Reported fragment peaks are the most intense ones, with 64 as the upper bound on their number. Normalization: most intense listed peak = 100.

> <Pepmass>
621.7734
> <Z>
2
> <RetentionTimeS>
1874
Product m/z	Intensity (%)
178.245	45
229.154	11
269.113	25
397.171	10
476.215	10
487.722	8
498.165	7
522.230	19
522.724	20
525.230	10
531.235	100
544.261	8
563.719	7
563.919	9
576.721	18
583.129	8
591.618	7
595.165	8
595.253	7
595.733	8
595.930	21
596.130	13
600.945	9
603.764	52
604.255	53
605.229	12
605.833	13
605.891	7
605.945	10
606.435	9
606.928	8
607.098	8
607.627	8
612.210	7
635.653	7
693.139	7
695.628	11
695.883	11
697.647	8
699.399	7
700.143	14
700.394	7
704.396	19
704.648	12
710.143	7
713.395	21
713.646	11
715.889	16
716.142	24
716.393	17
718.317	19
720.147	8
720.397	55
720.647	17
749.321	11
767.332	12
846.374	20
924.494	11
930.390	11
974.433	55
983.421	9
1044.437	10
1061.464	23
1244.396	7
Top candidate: QPSYGGQQQSY (0.98)
Modified residues: none; Calculated mass: 1241.5313 Da; Error: +0.8 ppm; Intensity explained: 21%; Backbone bonds with an ion: 6 of 10; From protein: RNA-binding protein FUS (FUS, P35637); Position in protein: 133-143; Species: Homo sapiens; Measured neutral mass: 1241.532 Da; Order taken from the database: Q1-S3, G5-Q7
Assignments: 974.433 [b(9)], 269.113 [y(2)], 1061.464 [b(10)], 846.374 [b(8)], 718.317 [b(7)], 767.332 [y(7)], 930.390 [y(8)], 749.321 [y(7)-H2O], 525.230 [y(4)], 1044.437 [b(10)-NH3], 476.215 [b(4)], 397.171 [y(3)]

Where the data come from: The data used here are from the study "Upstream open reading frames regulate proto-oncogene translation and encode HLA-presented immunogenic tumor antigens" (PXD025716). The biological source of the sample is Homo sapiens. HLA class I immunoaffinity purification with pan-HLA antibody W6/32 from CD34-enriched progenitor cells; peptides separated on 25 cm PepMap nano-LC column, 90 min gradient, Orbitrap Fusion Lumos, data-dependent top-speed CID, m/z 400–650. Recorded for this sample: material: CD34-enriched hematopoietic progenitor cells from mobilized blood; clinical group: benign (no hematological malignancy); extract: HLA class I peptides (W6/32 immunoaffinity); method: nano-LC-MS/MS, Orbitrap Fusion Lumos, CID, positive. Enzyme field: none; sample not digested. Fragmentation was done with CID.